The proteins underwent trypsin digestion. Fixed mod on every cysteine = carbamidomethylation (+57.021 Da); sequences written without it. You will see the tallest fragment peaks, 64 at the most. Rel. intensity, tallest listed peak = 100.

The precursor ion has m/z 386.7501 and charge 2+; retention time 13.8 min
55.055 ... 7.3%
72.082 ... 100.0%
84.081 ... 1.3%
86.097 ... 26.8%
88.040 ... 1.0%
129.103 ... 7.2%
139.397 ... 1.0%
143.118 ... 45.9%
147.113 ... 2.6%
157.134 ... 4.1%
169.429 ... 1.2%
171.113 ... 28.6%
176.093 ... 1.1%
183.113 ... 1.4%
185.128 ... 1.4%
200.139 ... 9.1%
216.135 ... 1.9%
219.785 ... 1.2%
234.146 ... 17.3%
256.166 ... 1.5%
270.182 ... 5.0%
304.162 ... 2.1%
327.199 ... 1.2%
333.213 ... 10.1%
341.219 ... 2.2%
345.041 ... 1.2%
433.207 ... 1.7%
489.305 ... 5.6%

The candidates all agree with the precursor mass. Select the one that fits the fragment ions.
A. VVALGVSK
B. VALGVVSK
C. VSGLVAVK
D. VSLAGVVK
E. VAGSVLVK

The answer is B. How many b and y ions does each candidate match? 4 for A, 6 for B, 1 for C, 1 for D and 2 for E.

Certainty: 0.99
Fragment ions:
immonium V: 72.082
immonium K-NH3: 84.081
immonium L/I: 86.097
y1-H2O: 129.103
a2: 143.118
y1: 147.113
AL-CO internal: 157.134
b2: 171.113
AL internal: 185.128
y2-H2O: 216.135
y2: 234.146
GVV internal: 256.166
LGV internal: 270.182
y3: 333.213
b4: 341.219
y5: 489.305